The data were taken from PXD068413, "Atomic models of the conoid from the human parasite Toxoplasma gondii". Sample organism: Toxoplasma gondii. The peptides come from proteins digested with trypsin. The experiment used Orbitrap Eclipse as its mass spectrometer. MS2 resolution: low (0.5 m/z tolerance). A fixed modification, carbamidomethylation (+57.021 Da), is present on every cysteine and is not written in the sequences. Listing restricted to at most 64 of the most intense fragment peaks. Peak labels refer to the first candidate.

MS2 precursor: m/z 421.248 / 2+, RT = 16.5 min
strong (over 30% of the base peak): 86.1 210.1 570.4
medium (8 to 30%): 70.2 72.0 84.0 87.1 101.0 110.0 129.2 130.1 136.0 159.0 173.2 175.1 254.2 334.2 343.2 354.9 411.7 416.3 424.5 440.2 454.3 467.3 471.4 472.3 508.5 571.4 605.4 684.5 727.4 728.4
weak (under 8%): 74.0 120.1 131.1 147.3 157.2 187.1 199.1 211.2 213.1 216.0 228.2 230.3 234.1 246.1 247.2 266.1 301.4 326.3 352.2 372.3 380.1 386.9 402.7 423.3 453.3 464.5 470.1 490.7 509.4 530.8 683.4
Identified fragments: imm(P) 70.2 | imm(V) 72.0 | imm(L/I) 86.1 | b2 159.0 | y1 175.1 | y2-18 228.2 | y2 246.1 | b3-18 254.2 | y3 343.2 | y4-17 454.3 | y4 471.4 | y5 570.4 | y5 13C 571.4 | y6 683.4
Top hit: ASLVQPAR [99%]
Modified residues: none | Chemical formula: C36H64N12O11 | Matched intensity: 37% | Taxon: Toxoplasma gondii | Precursor neutral mass: 840.481 Da | Residues the ladder does not order: A1-S2